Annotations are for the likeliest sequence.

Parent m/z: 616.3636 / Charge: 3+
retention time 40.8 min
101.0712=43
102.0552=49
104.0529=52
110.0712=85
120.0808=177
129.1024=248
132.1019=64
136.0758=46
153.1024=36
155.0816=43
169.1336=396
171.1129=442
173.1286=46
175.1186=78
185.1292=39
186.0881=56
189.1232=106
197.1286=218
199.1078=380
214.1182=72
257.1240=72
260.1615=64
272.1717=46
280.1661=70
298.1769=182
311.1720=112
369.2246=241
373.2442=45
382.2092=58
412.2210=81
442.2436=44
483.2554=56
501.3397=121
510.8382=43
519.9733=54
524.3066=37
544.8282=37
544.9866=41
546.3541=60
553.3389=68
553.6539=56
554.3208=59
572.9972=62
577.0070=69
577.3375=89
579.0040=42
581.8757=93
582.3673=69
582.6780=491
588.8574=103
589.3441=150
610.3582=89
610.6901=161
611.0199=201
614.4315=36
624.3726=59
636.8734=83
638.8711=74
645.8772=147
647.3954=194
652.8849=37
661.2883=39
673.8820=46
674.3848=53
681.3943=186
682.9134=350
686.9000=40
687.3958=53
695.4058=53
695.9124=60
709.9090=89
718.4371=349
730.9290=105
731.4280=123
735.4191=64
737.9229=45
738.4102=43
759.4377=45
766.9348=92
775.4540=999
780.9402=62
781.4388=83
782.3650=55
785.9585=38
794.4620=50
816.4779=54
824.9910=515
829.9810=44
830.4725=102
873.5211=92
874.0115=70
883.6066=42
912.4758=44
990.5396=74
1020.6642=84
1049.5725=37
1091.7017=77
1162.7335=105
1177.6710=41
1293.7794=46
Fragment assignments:
immonium M: 104.0529
immonium H: 110.0712
y1: 132.1019
PV-28 internal: 169.1336
a2: 171.1129
LA internal: 185.1292
NA internal: 186.0881
y2: 189.1232
PV internal: 197.1286
b2: 199.1078
VN internal: 214.1182
NAA internal: 257.1240
y3: 260.1615
b3-18: 280.1661
b3: 298.1769
PVN internal: 311.1720
y4: 373.2442
PVNA internal: 382.2092
b4: 412.2210
b5: 483.2554
y5: 501.3397
y9^2: 510.8382
y10^2: 546.3541
y11^2: 581.8757
y17^3: 582.6780
precursor-18^3: 610.3582
precursor-17^3: 610.6901
precursor-17^3 iso1: 611.0199
y6: 614.4315
y12-17^2: 638.8711
y12^2: 647.3954
b13^2: 673.8820
b13^2 iso1: 674.3848
y13^2: 682.9134
y14-17^2: 709.9090
y14^2: 718.4371
b14^2: 737.9229
y15-17^2: 766.9348
y15^2: 775.4540
b15-17^2: 785.9585
b15^2: 794.4620
y16-17^2: 816.4779
y16^2: 824.9910
b16^2: 829.9810
y17^2: 873.5211
y8: 883.6066
y9: 1020.6642
y10: 1091.7017
y11: 1162.7335
y12: 1293.7794
Candidate sequences:
* TPVNAAMAAHRILKLAGL [0.99]
PTMs: none
Formula: C82H143N25O21S
Calculated mass: 1846.0611 Da
Precursor error: +4.3 ppm
Share of listed intensity explained: 66%
Protein match: N5-carboxyaminoimidazole ribonucleotide mutase (purE, B2ULR5)
Protein positions: 119-136
Protein's organism: Akkermansia muciniphila

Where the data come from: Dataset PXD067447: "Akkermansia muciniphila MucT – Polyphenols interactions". In terms of species, the sample is from Akkermansia muciniphila ATCC BAA-835. Sample conditions: strain: MucT (ATCC BAA-835); material: cells; medium: basal medium; treatment: vehicle control; time: 12 h. Digest: trypsin. Instrument = Orbitrap Exploris 480; fragmentation = HCD.